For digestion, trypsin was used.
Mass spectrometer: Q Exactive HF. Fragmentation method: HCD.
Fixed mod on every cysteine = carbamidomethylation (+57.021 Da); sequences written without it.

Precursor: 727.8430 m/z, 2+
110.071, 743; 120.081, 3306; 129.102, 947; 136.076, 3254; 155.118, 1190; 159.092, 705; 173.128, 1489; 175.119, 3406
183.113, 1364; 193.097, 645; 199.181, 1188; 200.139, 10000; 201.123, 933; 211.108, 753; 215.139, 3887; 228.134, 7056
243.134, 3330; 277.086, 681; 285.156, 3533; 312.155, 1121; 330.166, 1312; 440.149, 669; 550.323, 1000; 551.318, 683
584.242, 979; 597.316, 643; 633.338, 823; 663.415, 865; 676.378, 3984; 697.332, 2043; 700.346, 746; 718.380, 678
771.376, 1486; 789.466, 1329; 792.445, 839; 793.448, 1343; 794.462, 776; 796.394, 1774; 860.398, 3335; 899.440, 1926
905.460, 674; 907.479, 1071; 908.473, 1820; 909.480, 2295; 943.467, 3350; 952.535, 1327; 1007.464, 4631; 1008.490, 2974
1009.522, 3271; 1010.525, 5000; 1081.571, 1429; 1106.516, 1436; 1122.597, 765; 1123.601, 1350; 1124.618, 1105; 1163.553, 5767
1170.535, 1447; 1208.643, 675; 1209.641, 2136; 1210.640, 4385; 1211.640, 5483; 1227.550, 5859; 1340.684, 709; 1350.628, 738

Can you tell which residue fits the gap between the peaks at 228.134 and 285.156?
A residue mass of 57.021, that of glycine (G), matches the observed gap of 57.022.

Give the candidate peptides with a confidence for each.
1) NLGYFYLM[+15.9949]FDR 0.99

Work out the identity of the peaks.
120.081 -> Imm-F | 136.076 -> Imm-Y | 175.119 -> y1 | 200.139 -> a2 | 211.108 -> b2-NH3 | 228.134 -> b2 | 285.156 -> b3 | 633.338 -> y5-CH4SO | 697.332 -> y5 | 796.394 -> y6-CH4SO | 860.398 -> y6 | 943.467 -> y7-CH4SO | 1007.464 -> y7 | 1163.553 -> y9-CH4SO | 1170.535 -> y8 | 1227.550 -> y9

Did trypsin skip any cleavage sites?
The peptide contains none.

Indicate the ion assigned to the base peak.
The signal at m/z 200.139 is annotated a2: the first 2 residues (NL), charge 1+, minus CO.

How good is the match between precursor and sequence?
Taking 727.8423 as the calculated m/z, the error equals +1.0 ppm.

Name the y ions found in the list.
y1, y5, y6, y7, y8 and y9.